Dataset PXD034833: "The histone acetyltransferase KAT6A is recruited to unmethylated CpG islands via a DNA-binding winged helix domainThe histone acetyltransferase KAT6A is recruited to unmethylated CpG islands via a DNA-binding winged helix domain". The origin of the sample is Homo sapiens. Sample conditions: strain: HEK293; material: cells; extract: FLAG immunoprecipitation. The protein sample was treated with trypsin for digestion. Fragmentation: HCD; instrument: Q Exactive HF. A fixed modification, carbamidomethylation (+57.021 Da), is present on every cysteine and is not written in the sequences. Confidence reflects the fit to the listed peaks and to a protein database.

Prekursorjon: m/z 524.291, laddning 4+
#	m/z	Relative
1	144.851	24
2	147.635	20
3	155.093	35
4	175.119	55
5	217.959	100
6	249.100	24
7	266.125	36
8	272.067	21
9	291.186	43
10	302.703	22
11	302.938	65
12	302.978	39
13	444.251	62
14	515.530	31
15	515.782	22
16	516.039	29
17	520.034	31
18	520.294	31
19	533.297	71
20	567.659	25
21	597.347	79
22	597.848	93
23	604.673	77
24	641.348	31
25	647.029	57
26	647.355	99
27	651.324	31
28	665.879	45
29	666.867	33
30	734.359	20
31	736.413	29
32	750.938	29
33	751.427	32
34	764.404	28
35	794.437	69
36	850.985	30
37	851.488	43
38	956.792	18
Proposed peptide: HQQLSGLHKQNLEIHRR (confidence 0.99)
Mods: none; Calculated monoisotopic mass: 2093.1355 Da; Cleavages seen: 10 of 16; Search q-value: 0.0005; Source protein: RNA-binding protein 10 (RBM10, P98175); Position in protein: 777-793; Species: Homo sapiens; Order not fixed by the main ion series: H1-Q2, Q10-E13, I14-R16
Explained peaks: y1+ (175.119); b2-NH3+ (249.100); b2+ (266.125); y4++ (291.186); y10+++ (444.251); p-NH3++++ (520.034); y8++ (533.297); y14+++ (567.659); y9++ (597.347); y9++ iso1 (597.848); b6+ (651.324); y10++ (665.879); a7+ (736.413); y12++ (750.938); b7+ (764.404); y13++ (794.437); y14++ (850.985); y14++ iso1 (851.488)